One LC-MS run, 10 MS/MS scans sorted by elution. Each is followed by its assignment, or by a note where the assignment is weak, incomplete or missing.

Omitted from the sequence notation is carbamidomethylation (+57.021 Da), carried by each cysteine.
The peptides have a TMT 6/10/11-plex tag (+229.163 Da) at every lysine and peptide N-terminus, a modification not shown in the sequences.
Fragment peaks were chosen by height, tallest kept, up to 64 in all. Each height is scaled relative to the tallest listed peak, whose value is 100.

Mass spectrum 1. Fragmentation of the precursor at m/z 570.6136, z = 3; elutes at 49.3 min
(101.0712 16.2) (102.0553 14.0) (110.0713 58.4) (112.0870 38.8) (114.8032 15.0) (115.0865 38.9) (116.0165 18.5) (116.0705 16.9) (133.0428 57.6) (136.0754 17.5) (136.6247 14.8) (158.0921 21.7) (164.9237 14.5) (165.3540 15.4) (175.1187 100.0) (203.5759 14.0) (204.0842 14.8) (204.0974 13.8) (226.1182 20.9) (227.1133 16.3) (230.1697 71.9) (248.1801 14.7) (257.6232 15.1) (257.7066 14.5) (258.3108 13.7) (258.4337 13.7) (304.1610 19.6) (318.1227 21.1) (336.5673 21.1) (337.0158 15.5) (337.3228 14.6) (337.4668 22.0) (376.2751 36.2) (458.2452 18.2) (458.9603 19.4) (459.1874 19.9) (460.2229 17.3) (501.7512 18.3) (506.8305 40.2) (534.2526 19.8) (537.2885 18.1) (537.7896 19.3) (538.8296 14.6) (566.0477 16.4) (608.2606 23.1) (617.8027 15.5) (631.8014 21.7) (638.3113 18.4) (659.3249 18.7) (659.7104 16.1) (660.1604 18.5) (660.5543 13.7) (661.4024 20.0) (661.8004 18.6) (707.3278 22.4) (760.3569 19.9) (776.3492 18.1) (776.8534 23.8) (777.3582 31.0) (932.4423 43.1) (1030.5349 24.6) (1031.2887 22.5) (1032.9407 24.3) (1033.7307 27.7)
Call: GSCSRPQVCICR via the M+1 peak (confidence 80%)
Observed mass: 1708.819 Da (M+1 peak)
Ion assignments: 101.0712 Q immonium, 112.0870 R-NH3 immonium, 133.0428 C(cam) immonium, 158.0921 y1-NH3, 175.1187 y1, 230.1697 tag ion, 318.1227 y2-NH3, 501.7512 b7++, 534.2526 b3, 608.2606 y4, 707.3278 y5, 760.3569 b5-NH3, 932.4423 y7

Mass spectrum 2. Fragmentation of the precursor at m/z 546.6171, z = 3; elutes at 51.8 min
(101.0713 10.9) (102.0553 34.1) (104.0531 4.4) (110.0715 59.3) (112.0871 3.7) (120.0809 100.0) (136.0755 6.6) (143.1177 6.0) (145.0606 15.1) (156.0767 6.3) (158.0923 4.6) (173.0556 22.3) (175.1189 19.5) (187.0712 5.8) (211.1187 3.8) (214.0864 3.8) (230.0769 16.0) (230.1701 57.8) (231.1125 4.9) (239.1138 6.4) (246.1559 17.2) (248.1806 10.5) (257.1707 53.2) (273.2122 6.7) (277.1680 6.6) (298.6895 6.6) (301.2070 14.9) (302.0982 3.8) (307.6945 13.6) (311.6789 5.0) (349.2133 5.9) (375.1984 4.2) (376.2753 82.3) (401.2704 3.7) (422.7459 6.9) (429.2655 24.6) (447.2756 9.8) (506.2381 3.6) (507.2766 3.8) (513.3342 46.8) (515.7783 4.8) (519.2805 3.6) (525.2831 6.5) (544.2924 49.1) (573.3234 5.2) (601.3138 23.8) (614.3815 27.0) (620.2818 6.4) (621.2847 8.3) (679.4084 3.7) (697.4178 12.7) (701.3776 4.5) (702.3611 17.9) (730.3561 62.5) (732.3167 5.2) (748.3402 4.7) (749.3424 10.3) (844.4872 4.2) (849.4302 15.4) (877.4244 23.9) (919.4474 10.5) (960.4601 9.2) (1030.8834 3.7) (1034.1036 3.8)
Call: AQN[Deamidated]GEFM[Oxidation]THK (confidence 99%)
Precursor mass error: +0.6 ppm
Species: Mus musculus
Observed mass: 1636.829 Da
Order not shown by the fragments: none
Ion assignments: 101.0713 Q immonium, 102.0553 E immonium, 104.0531 M immonium, 110.0715 H immonium, 120.0809 F immonium, 145.0606 int(N[Deamidated]G-CO), 173.0556 int(N[Deamidated]G), 187.0712 int(GE), 211.1187 int(TH-CO), 230.1701 tag ion, 239.1138 int(TH), 257.1707 y2++, 273.2122 a1, 298.6895 y3-H2O++, 301.2070 b1, 302.0982 int(N[Deamidated]GE), 307.6945 y3++, 376.2753 y1, 401.2704 a2, 429.2655 b2, 513.3342 y2, 525.2831 precursor-CH4SO+++, 544.2924 b3, 601.3138 b4, 614.3815 y3, 697.4178 y4-CH4SO, 702.3611 a5, 730.3561 b5, 844.4872 y5-CH4SO, 849.4302 a6, 877.4244 b6, 960.4601 b7-CH4SO

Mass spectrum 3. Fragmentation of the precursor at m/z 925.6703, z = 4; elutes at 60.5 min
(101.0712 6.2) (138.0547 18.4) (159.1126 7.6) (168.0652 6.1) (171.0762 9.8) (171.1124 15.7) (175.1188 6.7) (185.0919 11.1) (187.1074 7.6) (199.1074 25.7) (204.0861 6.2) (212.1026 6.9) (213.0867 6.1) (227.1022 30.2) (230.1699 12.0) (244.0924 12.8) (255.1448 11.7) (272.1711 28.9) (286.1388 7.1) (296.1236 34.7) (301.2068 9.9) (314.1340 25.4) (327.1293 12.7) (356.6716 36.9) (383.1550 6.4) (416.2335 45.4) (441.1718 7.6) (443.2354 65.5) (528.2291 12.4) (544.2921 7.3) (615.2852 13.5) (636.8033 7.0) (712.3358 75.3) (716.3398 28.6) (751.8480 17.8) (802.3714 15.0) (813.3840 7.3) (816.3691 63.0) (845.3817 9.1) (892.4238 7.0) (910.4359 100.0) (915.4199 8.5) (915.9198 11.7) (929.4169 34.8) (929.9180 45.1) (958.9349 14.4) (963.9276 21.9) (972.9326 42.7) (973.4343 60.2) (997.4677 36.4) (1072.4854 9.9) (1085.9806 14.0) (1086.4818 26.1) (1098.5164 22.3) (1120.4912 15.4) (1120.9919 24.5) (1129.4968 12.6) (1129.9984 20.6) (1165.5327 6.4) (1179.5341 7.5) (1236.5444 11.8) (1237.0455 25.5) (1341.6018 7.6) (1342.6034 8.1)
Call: ADGAGDEAAERTEEPESPESVDQTSPTPGDGNPR via the M+2 peak (confidence 99%)
Species: Mus musculus
Observed mass: 3698.652 Da (M+2 peak)
Order not shown by the fragments: G3-A4, G5-D6, A8-R11, T12-E13, P15-E16, P18-E19, G29-D30, G31-N32
Ion assignments: 101.0712 Q immonium, 159.1126 int(SV-CO), 171.1124 int(PT-CO), 175.1188 y1, 185.0919 int(SP), 187.1074 int(SV), 199.1074 int(PT), 212.1026 int(NP), 227.1022 int(EP), 230.1699 tag ion, 244.0924 int(DQ), 255.1448 y2-NH3, 272.1711 y2, 286.1388 int(TSP), 296.1236 int(PES-H2O), 301.2068 b1, 314.1340 int(PES), 327.1293 int(PGDG), 356.6716 y7++, 416.2335 b2, 441.1718 int(PGDGN), 443.2354 y4, 528.2291 int(PESVD), 544.2921 b4, 615.2852 y6, 636.8033 b11++, 712.3358 y7, 716.3398 b6, 751.8480 b13++, 813.3840 y8, 816.3691 b14++, 845.3817 b7, 892.4238 y9-H2O, 910.4359 y9, 929.4169 b16++, 929.9180 b16++ 13C, 963.9276 b17-H2O++, 972.9326 b17++, 973.4343 b17++ 13C, 997.4677 y10, 1085.9806 b19++, 1086.4818 b19++ 13C, 1098.5164 y11, 1120.4912 b20-H2O++, 1120.9919 b20-NH3++, 1129.4968 b20++, 1129.9984 b20++ 13C, 1236.5444 b22++, 1237.0455 b22++ 13C, 1341.6018 y13, 1342.6034 y13 13C

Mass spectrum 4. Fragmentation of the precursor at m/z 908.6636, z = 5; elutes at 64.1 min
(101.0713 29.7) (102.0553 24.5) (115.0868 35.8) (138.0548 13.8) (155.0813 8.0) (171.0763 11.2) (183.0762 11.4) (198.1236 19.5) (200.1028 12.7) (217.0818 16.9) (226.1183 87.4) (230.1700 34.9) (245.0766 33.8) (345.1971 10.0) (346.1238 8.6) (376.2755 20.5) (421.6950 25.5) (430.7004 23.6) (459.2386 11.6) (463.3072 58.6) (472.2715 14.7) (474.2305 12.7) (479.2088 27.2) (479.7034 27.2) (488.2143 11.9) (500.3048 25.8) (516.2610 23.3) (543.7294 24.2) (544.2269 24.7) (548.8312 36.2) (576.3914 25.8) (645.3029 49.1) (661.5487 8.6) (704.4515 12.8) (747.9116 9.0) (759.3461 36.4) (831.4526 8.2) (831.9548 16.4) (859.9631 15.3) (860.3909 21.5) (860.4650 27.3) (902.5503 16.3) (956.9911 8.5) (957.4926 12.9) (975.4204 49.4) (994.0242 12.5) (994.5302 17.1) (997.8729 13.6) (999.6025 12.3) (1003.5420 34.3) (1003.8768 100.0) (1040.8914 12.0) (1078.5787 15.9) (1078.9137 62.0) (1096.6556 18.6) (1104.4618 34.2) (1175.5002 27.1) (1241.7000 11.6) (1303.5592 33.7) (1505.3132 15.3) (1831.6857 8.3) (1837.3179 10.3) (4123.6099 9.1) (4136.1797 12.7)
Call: DGGGENTDEAQPQPQSQSPSSNKRPSNSTPPPTQLSK via the M+3 peak (confidence 55%); else DGGGENTDEAQPQPQSQSPSSNKRPSN[Deamidated]STPPPTQLSK via the M+2 peak (confidence 20%); else DGGGENTDEAQPQPQSQSPSSN[Deamidated]KRPSNSTPPPTQLSK via the M+2 peak (confidence 20%)
A deamidated peptide is hard to tell from a heavier isotope of the unmodified one.
Species: Mus musculus
Observed mass: 4538.282 Da (M+3 peak)
Ion assignments, assuming the first: 101.0713 Q immonium, 102.0553 E immonium, 230.1700 tag ion, 345.1971 b1, 346.1238 int(TDE), 376.2755 y1, 459.2386 b3, 463.3072 y2, 500.3048 y7++, 516.2610 b4, 548.8312 y8++, 576.3914 y3, 645.3029 b5, 704.4515 y4, 759.3461 b6, 860.3909 b7, 902.5503 y6, 975.4204 b8, 999.6025 y7, 1003.5420 y24+++, 1003.8768 y24+++ 13C, 1078.5787 y26+++, 1078.9137 y26+++ 13C, 1096.6556 y8, 1104.4618 b9, 1175.5002 b10, 1303.5592 b11

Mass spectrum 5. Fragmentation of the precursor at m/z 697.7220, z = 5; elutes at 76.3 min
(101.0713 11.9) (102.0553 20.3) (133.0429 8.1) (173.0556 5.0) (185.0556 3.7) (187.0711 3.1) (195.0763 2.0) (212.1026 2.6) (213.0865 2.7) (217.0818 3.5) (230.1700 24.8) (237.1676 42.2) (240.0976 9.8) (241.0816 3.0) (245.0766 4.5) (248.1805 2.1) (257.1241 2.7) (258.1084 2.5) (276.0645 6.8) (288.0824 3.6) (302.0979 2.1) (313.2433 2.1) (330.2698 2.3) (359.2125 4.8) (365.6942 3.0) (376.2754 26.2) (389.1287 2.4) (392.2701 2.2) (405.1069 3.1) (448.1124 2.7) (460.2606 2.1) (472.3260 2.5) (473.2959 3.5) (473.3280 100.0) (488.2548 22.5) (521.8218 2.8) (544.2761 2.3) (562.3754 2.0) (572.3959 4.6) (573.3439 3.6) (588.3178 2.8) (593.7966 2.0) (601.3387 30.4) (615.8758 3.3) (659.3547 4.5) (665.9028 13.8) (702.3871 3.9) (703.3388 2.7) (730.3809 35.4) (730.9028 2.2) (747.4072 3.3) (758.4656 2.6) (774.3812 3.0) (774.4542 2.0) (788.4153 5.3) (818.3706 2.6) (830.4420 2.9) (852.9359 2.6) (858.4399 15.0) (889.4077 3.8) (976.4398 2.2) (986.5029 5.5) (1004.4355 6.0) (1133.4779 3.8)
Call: EELEQQTDGDCDEEDDDKDGEVPK via the M+2 peak (confidence 99%)
Species: Mus musculus
Observed mass: 3483.574 Da (M+2 peak)
Order not shown by the fragments: T7-E13, K18-D19, G20-E21
Ion assignments: 101.0713 Q immonium, 102.0553 E immonium, 133.0429 C(cam) immonium, 173.0556 int(DG), 187.0711 int(GE), 217.0818 int(TD), 230.1700 tag ion, 237.1676 y2++, 240.0976 int(EQ-H2O), 245.0766 int(DE), 257.1241 int(QQ), 258.1084 int(EQ), 276.0645 int(DC), 288.0824 int(DGD), 302.0979 int(DGE), 359.2125 b1, 376.2754 y1, 389.1287 int(TDGD), 405.1069 int(CDE), 448.1124 int(DGDC), 460.2606 a2, 473.3280 y2, 488.2548 b2, 572.3959 y3, 573.3439 a3, 588.3178 int(DDK), 601.3387 b3, 615.8758 y7++, 659.3547 int(KDGE), 702.3871 a4, 730.3809 b4, 730.9028 y9++, 758.4656 y5, 788.4153 y10++, 830.4420 a5, 852.9359 y11++, 858.4399 b5, 986.5029 b6

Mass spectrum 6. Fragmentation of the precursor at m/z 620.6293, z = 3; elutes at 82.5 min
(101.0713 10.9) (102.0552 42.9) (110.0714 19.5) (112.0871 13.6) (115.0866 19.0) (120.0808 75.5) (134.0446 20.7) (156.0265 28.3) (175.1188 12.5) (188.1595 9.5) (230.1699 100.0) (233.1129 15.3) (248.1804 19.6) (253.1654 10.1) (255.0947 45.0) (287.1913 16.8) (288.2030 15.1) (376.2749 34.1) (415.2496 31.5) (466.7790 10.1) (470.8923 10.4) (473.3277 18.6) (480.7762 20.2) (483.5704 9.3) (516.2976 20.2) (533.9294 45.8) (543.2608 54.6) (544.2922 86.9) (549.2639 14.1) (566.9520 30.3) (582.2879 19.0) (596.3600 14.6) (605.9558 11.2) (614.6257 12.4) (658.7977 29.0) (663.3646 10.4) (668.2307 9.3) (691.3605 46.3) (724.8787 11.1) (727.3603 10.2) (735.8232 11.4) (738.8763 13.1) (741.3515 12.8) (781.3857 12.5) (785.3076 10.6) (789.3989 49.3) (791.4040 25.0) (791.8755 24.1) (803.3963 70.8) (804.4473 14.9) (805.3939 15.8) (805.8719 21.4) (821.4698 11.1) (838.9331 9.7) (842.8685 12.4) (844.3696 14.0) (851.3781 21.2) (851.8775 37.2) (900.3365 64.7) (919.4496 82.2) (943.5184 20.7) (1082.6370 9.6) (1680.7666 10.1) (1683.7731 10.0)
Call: GQEFLRPCGTTEVD with a sodium ion in place of a proton (+21.982 Da); the site is not settled (confidence 90%)
Species: Mus musculus
Observed mass: 1858.866 Da
Ion assignments: 101.0713 Q immonium, 102.0552 E immonium, 112.0871 R-NH3 immonium, 120.0808 F immonium, 156.0265 y1, 230.1699 tag ion, 255.0947 y2, 287.1913 b1, 415.2496 b2, 480.7762 b6++, 516.2976 a3, 544.2922 b3, 614.6257 precursor-H2O+++, 658.7977 y11++, 663.3646 a4, 691.3605 b4, 738.8763 b11++, 803.3963 b12++, 804.4473 b5, 900.3365 y8, 943.5184 b6-NH3

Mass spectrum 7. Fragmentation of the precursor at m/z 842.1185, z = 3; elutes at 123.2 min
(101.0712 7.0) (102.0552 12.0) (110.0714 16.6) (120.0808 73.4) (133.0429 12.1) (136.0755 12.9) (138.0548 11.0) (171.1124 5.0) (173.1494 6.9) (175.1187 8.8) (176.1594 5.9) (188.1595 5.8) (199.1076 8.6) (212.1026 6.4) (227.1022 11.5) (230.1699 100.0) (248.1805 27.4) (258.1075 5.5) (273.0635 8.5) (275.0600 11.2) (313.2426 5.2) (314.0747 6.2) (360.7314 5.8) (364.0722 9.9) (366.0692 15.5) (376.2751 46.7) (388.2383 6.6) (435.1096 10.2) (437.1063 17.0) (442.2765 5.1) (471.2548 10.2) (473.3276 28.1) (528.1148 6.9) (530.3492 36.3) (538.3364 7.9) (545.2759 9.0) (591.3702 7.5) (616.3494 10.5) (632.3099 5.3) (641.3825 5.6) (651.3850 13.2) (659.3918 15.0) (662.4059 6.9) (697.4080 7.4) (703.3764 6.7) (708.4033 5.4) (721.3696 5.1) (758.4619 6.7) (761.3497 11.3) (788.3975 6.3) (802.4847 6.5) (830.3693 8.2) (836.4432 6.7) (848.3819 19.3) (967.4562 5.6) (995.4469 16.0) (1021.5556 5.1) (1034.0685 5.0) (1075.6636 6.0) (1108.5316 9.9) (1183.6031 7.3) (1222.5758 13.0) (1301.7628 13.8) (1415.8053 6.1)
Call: GEESESFLNPELLETSRK via the M+1 peak (confidence 99%)
Species: Mus musculus
Observed mass: 2523.334 Da (M+1 peak)
Order not shown by the fragments: G1-E2, P10-E11, L12-E14, T15-R17
Ion assignments: 102.0552 E immonium, 120.0808 F immonium, 230.1699 tag ion, 360.7314 y4++, 376.2751 y1, 388.2383 a2, 538.3364 y7++, 545.2759 b3, 632.3099 b4, 651.3850 y9++, 703.3764 y16+++, 708.4033 y10++, 761.3497 b5, 830.3693 b6-H2O, 848.3819 b6, 967.4562 a7, 995.4469 b7, 1075.6636 y7, 1108.5316 b8, 1222.5758 b9, 1301.7628 y9, 1415.8053 y10

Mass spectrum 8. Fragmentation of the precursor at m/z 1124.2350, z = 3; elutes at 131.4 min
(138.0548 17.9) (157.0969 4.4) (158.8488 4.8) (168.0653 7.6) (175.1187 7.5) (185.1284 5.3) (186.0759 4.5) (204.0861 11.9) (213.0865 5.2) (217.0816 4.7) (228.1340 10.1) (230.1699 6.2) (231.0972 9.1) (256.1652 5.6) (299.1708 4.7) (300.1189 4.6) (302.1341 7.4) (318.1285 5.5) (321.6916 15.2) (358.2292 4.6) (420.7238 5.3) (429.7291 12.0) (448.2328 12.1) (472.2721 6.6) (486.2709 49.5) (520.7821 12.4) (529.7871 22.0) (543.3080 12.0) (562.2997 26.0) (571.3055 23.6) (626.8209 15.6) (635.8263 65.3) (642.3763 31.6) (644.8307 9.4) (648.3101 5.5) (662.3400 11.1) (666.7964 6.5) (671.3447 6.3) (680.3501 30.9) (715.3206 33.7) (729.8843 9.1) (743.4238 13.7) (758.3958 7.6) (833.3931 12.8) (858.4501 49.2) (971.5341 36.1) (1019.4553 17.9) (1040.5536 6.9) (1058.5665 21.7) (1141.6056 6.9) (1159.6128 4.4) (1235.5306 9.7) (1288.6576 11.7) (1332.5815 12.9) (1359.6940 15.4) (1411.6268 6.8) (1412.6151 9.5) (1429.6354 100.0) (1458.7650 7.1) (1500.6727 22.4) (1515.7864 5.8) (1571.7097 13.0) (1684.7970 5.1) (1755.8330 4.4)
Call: QNAVTDLSTEAVGVAIAAPPSEGEANAELCR via the M+1 peak (confidence 99%)
Species: Mus musculus
Observed mass: 3369.683 Da (M+1 peak)
Order not shown by the fragments: S21-E22, G23-E24, A25-N26, A27-E28, L29-C30
Ion assignments: 157.0969 int(VG), 175.1187 y1, 185.1284 int(AI), 213.0865 int(TE-H2O), 217.0816 int(TD), 228.1340 int(AVG), 230.1699 tag ion, 231.0972 int(TE), 256.1652 int(VGV), 300.1189 int(STE-H2O), 302.1341 int(TEA), 318.1285 int(STE), 358.2292 b1, 448.2328 y3, 472.2721 b2, 543.3080 b3, 642.3763 b4, 648.3101 y5, 666.7964 y12++, 715.3206 y13++, 743.4238 b5, 833.3931 y7, 858.4501 b6, 971.5341 b7, 1019.4553 y9, 1040.5536 b8-H2O, 1058.5665 b8, 1141.6056 b9-H2O, 1159.6128 b9, 1235.5306 y11, 1288.6576 b10, 1332.5815 y12, 1359.6940 b11, 1411.6268 y13-H2O, 1412.6151 y13-NH3, 1429.6354 y13, 1458.7650 b12, 1500.6727 y14, 1515.7864 b13, 1571.7097 y15, 1684.7970 y16, 1755.8330 y17

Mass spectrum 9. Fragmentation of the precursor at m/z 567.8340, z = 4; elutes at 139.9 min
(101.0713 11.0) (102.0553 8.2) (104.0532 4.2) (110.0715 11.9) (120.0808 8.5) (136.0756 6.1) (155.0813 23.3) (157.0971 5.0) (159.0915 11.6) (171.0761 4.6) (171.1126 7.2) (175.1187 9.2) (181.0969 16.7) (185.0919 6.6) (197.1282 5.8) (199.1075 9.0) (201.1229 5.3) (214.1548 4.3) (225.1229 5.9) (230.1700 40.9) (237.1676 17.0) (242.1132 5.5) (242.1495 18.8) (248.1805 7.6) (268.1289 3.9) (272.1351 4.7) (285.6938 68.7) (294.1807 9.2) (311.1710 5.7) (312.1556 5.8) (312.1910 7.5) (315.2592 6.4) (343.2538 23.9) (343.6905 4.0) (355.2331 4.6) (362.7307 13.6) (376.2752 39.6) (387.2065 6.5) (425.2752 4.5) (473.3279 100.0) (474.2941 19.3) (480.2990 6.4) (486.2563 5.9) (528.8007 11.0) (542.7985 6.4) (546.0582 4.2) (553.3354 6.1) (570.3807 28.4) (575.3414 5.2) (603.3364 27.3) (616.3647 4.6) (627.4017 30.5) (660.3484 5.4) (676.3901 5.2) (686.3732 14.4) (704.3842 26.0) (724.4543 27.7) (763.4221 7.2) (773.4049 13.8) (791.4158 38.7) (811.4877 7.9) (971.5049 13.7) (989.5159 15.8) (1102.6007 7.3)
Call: IMETSPTLLQISPGPPK via the M+1 peak (confidence 99%)
Species: Mus musculus
Observed mass: 2267.307 Da (M+1 peak)
Order not shown by the fragments: P6-T7, L9-I11
Ion assignments: 101.0713 Q immonium, 102.0553 E immonium, 104.0532 M immonium, 155.0813 int(PG), 157.0971 int(SP-CO), 171.1126 int(PT-CO), 181.0969 int(PT-H2O), 185.0919 int(SP), 199.1075 int(PT), 201.1229 int(IS), 214.1548 int(LQ-CO), 230.1700 tag ion, 237.1676 y2++, 242.1132 int(SPG), 242.1495 int(LQ), 285.6938 y3++, 294.1807 int(PTL-H2O), 312.1910 int(PTL), 315.2592 a1, 343.2538 b1, 355.2331 int(LLQ), 362.7307 y5++, 376.2752 y1, 425.2752 int(PTLL), 473.3279 y2, 474.2941 b2, 553.3354 int(PTLLQ), 570.3807 y3, 575.3414 a3, 603.3364 b3, 627.4017 y4, 676.3901 a4, 686.3732 b4-H2O, 704.3842 b4, 724.4543 y5, 763.4221 a5, 773.4049 b5-H2O, 791.4158 b5, 811.4877 y6, 971.5049 b7-H2O, 989.5159 b7, 1102.6007 b8

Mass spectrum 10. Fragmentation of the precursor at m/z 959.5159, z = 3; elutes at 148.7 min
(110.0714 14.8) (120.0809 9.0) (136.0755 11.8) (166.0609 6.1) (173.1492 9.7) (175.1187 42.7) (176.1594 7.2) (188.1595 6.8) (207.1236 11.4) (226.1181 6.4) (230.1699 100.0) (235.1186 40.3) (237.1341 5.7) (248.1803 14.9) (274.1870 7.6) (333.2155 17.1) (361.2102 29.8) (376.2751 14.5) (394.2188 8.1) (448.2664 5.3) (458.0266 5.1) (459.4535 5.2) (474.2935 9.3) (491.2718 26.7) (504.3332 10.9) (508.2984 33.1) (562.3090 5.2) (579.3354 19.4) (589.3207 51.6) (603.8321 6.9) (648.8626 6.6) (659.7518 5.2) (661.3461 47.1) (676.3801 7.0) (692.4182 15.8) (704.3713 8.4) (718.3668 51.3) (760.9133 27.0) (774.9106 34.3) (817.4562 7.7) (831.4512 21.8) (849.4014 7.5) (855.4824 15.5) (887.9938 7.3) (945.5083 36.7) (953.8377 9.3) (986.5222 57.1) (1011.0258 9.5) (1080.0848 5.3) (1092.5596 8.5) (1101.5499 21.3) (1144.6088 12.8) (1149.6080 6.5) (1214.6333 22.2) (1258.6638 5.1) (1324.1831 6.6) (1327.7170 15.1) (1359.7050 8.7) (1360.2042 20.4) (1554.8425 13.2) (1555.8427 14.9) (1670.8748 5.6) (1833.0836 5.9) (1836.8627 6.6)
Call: MLDEMKDNLLLDMYLAPHVR via the M+1 peak (confidence 99%)
Species: Mus musculus
Observed mass: 2875.526 Da (M+1 peak)
Order not shown by the fragments: N8-L9, P17-H18
Ion assignments: 110.0714 H immonium, 136.0755 Y immonium, 175.1187 y1, 207.1236 int(PH-CO), 230.1699 tag ion, 235.1186 int(PH), 237.1341 int(HV), 274.1870 y2, 333.2155 a1, 361.2102 b1, 394.2188 y3-NH3, 474.2935 b2, 491.2718 y4-NH3, 508.2984 y4, 562.3090 y5-NH3, 579.3354 y5, 589.3207 b3, 603.8321 b6++, 661.3461 b7++, 692.4182 y6, 718.3668 b4, 774.9106 b9++, 831.4512 b10++, 849.4014 b5, 855.4824 y7, 887.9938 b11++, 945.5083 b12++, 986.5222 y8, 1011.0258 b13++, 1092.5596 b14++, 1101.5499 y9, 1214.6333 y10, 1327.7170 y11, 1554.8425 y13, 1555.8427 y13 13C

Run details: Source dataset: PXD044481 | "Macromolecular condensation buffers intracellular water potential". Sample source (organism): Mus musculus. Lysis in urea, Lys-C/trypsin digestion, TMT10plex labelling, pooled, basic pH reverse-phase fractionation into 18 fractions, nanoLC-MS/MS on Q Exactive Plus, data-dependent acquisition. Conditions of this sample: material: primary lung fibroblasts; tmt channels: control, hypoosmotic, hyperosmotic, low temperature, high temperature (duplicates) mixed in one run. Proteins were proteolysed with trypsin. MS/MS fragmentation: HCD.